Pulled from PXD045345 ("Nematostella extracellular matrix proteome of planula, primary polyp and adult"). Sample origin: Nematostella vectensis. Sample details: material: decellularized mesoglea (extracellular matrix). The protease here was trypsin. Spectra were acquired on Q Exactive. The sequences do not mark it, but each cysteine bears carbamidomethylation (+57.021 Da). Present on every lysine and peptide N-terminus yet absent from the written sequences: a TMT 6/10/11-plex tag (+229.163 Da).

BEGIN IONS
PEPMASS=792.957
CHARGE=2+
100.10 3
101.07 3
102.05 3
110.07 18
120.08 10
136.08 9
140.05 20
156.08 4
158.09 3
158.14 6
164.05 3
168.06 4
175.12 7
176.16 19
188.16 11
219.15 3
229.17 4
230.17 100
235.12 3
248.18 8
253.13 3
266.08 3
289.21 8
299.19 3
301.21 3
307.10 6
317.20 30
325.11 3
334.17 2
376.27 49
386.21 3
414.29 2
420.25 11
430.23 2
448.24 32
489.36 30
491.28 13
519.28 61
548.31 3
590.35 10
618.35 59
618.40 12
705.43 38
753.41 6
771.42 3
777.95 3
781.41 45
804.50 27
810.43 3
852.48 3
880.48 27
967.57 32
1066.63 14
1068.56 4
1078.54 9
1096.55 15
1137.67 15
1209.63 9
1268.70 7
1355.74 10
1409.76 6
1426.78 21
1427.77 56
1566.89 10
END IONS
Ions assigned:
376.27  y1 +K
489.36  y2 +L
618.40  y3 +E
705.43  y4 +S
804.50  y5 +V
967.57  y6 +Y
1066.63  y7 +V
1137.67  y8 +A
1268.70  y9 +M
317.20  b1 +S
448.24  b2 +M
519.28  b3 +A
618.35  b4 +V
781.41  b5 +Y
880.48  b6 +V
1096.55  b8 +SE
1209.63  b9 +L
430.23  b2-H2O
1078.54  b8-H2O
289.21  a1
420.25  a2
491.28  a3
590.35  a4
753.41  a5
852.48  a6
1068.56  a8
334.17  internal-AVY
102.05  E immonium
136.08  Y immonium
230.17  whole tag
Possible sequences:
  SMAVYVSELK, probability 99%
Modifications: only the fixed ones; Formula: C66[13C]8H123N13[15N]2O20S; Explained intensity: 72%; Bond coverage: 9 of 9; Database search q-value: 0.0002; Protein match: LIM zinc-binding domain-containing protein (NEMVEDRAFT_v1g59493, A7SSH0); Taxon: Nematostella vectensis; Order not shown by the fragments: none